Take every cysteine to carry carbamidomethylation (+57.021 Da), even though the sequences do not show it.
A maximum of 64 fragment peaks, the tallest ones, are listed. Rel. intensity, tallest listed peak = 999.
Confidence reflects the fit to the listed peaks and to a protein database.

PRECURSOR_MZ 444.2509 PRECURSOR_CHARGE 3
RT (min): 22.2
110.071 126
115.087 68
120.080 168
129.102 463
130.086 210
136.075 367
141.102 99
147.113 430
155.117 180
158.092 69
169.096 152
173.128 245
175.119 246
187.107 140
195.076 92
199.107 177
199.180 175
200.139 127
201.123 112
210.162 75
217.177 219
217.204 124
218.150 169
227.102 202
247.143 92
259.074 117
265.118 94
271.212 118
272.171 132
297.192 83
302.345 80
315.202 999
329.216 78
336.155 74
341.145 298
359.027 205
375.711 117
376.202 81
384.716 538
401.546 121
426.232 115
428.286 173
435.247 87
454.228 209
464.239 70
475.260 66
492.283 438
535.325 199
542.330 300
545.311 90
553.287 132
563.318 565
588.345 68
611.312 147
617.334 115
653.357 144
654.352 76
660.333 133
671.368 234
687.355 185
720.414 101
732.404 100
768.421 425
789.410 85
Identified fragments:
ion	m/z
y1+	147.113
y2+	218.150
y3+	315.202
y4+	428.286
y5+	542.330
y6+	671.368
y7+	768.421
y7++	384.716
b3+	329.216
b4+	492.283
b5+	563.318
b7+	789.410
y1-H2O+	129.102
y1-NH3+	130.086
y2-H2O+	200.139
y2-NH3+	201.123
y3-H2O+	297.192
y6-H2O+	653.357
y7-H2O++	375.711
y7-NH3++	376.202
b2-H2O+	210.162
b5-H2O+	545.311
a5+	535.325
internal AP-CO	141.102
internal AP	169.096
internal PE-CO	199.107
internal PE	227.102
internal TY	265.118
internal TYA	336.155
internal PEN	341.145
internal PENL	454.228
imm(Y)	136.075
Likeliest peptide: KVTYAPENLPAK
Probability: 99%
Theoretical neutral mass: 1329.7293 Da; Bonds covered: 9 of 11; Neutral mass: 1329.731 Da; Order not shown by the fragments: K1-T3

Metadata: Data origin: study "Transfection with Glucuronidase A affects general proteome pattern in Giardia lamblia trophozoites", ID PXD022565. The analysed material came from Giardia duodenalis assemblage B. Experimental condition: strain: WBC6; material: trophozoites; genotype: wild type (untransfected); medium: modified TYI-S-33. Digestion: trypsin. Instrument: Q Exactive HF (fragmentation by HCD).